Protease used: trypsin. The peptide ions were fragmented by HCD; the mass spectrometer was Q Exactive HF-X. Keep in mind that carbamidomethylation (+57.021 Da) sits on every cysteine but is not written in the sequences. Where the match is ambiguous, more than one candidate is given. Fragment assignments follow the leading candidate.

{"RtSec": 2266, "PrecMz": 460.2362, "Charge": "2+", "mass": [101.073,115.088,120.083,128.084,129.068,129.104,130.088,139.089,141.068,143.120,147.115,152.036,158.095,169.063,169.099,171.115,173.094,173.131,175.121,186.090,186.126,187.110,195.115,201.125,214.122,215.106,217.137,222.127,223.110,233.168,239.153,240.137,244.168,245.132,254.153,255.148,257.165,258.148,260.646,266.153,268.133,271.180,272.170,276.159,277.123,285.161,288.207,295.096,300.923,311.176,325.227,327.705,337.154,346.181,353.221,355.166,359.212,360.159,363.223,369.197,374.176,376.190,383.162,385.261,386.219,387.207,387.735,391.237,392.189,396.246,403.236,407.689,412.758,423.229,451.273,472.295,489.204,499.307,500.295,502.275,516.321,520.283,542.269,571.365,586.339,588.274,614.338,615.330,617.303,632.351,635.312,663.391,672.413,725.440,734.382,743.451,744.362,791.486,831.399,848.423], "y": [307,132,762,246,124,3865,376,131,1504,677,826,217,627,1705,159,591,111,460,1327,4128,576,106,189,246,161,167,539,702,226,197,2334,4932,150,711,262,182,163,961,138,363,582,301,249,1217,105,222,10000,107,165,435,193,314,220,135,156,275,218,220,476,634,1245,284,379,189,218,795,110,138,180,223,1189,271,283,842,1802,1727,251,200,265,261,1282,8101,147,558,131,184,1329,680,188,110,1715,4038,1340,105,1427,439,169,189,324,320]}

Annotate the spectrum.
* 520.28 = y4
* 186.09 = b2
* 129.10 = y1-H2O
* 635.31 = y5
* 169.06 = b2-NH3
* 734.38 = y6
* 374.18 = int(PFE)
* 276.16 = y2
* 258.15 = y2-H2O
* 423.23 = y3
* 147.12 = y1
* 120.08 = imm. F
* 158.10 = a2
* 268.13 = b3-NH3
* 383.16 = b4-NH3
* 130.09 = y1-NH3
* 831.40 = y7-NH3
* 848.42 = y7
* 502.28 = y4-H2O
* 489.20 = int(DPFE)
* 285.16 = b3
* 360.16 = int(DPF)
* 617.30 = y5-H2O
* 257.17 = a3
* 260.65 = y4 2+

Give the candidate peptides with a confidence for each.
- ANVDPFEK [high]
Probable co-eluting peptide: QKFLDIR, charge 2, m/z 460.28; its peaks: y1 175.12, y2 288.21, y3 403.24, y4 516.32, b5 632.35, y5 663.39, y6 791.49